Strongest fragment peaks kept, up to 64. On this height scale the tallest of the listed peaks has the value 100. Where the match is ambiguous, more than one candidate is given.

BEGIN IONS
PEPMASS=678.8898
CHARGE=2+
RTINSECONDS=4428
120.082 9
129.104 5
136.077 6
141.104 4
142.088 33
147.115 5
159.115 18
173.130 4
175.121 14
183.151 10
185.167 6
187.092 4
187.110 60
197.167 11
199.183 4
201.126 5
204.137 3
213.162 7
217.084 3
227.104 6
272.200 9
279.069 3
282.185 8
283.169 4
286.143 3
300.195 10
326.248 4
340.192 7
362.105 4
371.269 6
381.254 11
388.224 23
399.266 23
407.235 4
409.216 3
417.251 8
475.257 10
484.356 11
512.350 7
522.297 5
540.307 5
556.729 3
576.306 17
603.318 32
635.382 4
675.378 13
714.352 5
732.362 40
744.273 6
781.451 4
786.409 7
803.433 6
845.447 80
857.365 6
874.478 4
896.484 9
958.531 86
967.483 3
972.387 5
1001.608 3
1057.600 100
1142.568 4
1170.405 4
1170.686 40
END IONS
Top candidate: K(cm)LVILEGELER
ID confidence: medium
Runners-up: none found
Peak annotations: 159.12 (a1), 175.12 (y1), 185.17 (int(LV-CO)), 213.16 (int(LV)), 272.20 (a2), 282.19 (b2-H2O), 283.17 (b2-NH3), 300.20 (b2), 326.25 (int(LVI)), 371.27 (a3), 381.25 (b3-H2O), 399.27 (b3), 417.25 (y3), 484.36 (a4), 512.35 (b4), 603.32 (y5), 714.35 (y6-H2O), 732.36 (y6), 845.45 (y7), 958.53 (y8), 1057.60 (y9), 1170.69 (y10)

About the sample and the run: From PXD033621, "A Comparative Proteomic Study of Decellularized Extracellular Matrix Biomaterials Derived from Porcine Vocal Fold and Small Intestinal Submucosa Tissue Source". Origin (species): Sus scrofa. Proteolysis: trypsin. MS used: Orbitrap Fusion.